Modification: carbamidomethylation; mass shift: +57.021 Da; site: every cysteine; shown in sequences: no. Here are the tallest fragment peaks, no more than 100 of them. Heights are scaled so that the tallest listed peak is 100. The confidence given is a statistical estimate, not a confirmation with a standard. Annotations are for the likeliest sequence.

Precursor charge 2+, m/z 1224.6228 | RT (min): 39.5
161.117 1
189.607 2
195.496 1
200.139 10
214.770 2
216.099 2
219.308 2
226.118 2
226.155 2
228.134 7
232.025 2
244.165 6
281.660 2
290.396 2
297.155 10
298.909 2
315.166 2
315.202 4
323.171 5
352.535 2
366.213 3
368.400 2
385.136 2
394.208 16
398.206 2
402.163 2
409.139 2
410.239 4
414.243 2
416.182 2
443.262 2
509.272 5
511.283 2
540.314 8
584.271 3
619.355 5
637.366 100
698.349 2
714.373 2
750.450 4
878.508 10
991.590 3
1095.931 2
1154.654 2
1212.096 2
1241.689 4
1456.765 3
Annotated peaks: 200.14: a2, 216.10: int. TN, 226.12: int. PQ, 226.16: y2-H2O, 228.13: b2, 244.17: y2, 297.16: b3-H2O, 315.17: b3, 315.20: y3, 323.17: int. PPQ, 394.21: int. PPQA, 402.16: int. TNAD, 410.24: b4-H2O, 443.26: y4, 511.28: b5-H2O, 540.31: y5, 637.37: y6, 714.37: b7, 750.45: y7, 878.51: y9, 991.59: y10, 1154.65: y11, 1241.69: y12, 1456.77: y14
Putative peptide: NISLTNADYTNSYIGAIPPQAPK
Estimated confidence: 99%
Elemental formula: C109H170N28O36
Calculated monoisotopic mass: 2447.2333 Da
Intensity explained: 81%
Backbone bonds with an ion: 14 of 22
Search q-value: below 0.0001
Protein: T9SS type A sorting domain-containing protein (Fjoh_3777, A5FDD4)
Residues: 703-725
Observed mass: 2447.231 Da

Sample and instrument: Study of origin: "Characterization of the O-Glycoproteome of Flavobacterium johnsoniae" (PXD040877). This sample is of Flavobacterium johnsoniae UW101 origin. Sample conditions: strain: UW101; extract: SDS-PAGE gel bands, trypsin digest. Digestion: trypsin. Analysis was carried out on Orbitrap Fusion Lumos.